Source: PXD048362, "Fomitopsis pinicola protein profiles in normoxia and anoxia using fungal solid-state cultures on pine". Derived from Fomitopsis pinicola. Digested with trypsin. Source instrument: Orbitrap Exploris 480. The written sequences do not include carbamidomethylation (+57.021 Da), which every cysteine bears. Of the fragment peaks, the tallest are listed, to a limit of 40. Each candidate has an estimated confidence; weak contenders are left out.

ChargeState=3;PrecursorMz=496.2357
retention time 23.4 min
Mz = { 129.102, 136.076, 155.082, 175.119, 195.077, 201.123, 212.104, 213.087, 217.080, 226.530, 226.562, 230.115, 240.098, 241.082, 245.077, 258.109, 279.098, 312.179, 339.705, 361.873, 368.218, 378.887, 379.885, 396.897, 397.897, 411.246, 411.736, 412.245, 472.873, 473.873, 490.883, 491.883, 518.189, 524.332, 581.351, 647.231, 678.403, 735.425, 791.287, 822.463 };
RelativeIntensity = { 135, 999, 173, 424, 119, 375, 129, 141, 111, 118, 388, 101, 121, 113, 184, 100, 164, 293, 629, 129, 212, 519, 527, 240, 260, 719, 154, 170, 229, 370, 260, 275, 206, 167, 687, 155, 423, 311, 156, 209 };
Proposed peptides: {"QEYDESGPGIVHR": "confident, 99%"}
PTMs: none
Formula: C63H95N19O23
Calculated monoisotopic mass: 1485.6848 Da
Precursor error: +0.3 ppm
Share of listed intensity explained: 62%
Backbone bonds with an ion: 9 of 12
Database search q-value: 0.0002
Measured neutral mass: 1485.685 Da
Order taken from the database: Q1-E2, Y3-E5
Assigned peaks:
y1 +R: 175.119
y2 +H: 312.179
y3 +V: 411.246
y4 +I: 524.332
y5 +G: 581.351
y6 +P: 678.403
y6²⁺: 339.705
y7 +G: 735.425
y7²⁺: 368.218
y8 +S: 822.463
y8²⁺: 411.736
b2 +QE: 258.109
b2-H2O: 240.098
b2-NH3: 241.082
b4-H2O: 518.189
b5-H2O: 647.231
b7-H2O: 791.287
a2: 230.115
int(GP): 155.082
int(GPG): 212.104
int(ES): 217.080
int(DE): 245.077
int(YD): 279.098
imm Y: 136.076